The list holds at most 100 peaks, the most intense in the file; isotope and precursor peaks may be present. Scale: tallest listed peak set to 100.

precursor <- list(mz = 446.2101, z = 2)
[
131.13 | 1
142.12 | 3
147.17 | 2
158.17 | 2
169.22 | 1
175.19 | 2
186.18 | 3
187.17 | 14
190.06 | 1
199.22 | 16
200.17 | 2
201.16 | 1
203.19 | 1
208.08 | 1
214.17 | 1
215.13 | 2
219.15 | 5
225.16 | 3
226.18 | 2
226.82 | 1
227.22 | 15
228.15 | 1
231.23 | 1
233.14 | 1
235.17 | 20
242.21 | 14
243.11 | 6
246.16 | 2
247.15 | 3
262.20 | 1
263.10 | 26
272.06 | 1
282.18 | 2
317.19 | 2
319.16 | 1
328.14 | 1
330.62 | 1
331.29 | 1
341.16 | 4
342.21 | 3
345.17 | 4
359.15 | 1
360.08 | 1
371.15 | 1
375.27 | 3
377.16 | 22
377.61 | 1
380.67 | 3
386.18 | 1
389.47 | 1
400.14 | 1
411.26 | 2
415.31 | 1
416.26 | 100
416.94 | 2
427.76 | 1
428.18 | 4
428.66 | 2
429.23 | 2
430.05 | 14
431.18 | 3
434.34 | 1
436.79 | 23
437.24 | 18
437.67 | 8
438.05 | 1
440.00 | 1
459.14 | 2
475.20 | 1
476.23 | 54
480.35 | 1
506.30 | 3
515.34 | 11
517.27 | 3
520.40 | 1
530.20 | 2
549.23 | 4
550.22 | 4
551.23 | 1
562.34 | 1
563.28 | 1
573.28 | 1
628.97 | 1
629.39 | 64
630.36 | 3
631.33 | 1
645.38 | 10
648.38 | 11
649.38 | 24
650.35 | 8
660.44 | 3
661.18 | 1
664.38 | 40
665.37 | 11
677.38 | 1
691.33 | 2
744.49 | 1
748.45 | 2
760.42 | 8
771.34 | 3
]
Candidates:
1. MMNVPGSR, 0.99
Modifications: none
Calculated monoisotopic mass: 890.4102 Da
Precursor mass error: -5.1 ppm
Share of listed intensity explained: 48%
Bond coverage: 5 of 7
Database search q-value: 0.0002
From protein: Uncharacterized protein (AB1Y20_010296, A0AB34K3Z3)
Protein positions: 191-198
Species: Prymnesium parvum
Order taken from the database: P5-S7
Fragment ions:
158.17: y1-NH3
175.19: y1
235.17: a2
263.10: b2
377.16: b3
416.26: y4
437.24: precursor-H2O^2
476.23: b4
515.34: y5
629.39: y6
760.42: y7

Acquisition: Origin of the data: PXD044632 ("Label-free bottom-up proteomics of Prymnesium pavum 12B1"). Origin (species): Prymnesium parvum. Conditions of this sample: strain: 12B1; material: lyophilized cell pellet; extract: tryptic peptides (urea/SDS lysate). Protein cleavage by trypsin. Run on Orbitrap Fusion, fragmented with CID. Low-resolution MS/MS; allow 0.5 m/z on fragment masses.